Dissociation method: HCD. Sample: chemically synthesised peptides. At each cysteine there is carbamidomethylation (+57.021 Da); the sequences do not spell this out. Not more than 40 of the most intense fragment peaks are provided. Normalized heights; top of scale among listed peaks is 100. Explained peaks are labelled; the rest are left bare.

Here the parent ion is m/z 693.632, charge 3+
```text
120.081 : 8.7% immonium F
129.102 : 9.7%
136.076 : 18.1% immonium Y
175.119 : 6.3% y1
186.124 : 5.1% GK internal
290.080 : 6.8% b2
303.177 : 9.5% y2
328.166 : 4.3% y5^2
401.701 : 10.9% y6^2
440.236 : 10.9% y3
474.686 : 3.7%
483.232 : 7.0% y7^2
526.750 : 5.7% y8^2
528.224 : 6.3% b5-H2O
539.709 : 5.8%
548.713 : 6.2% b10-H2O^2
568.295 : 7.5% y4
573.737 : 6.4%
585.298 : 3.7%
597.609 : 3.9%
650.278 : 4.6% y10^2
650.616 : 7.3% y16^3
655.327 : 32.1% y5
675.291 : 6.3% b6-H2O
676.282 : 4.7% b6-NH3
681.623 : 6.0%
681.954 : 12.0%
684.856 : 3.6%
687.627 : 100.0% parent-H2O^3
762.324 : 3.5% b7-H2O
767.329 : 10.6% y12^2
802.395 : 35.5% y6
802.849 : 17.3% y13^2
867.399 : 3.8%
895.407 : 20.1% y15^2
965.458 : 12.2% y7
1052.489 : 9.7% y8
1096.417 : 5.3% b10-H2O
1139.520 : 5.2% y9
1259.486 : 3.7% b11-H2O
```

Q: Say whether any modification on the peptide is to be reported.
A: No, none to report.

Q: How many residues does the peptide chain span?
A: The peptide has 17 residues.

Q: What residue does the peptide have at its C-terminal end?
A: Arginine, written R.

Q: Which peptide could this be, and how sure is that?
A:
#1 ECGKAFSCSSYFSQHQR: almost certain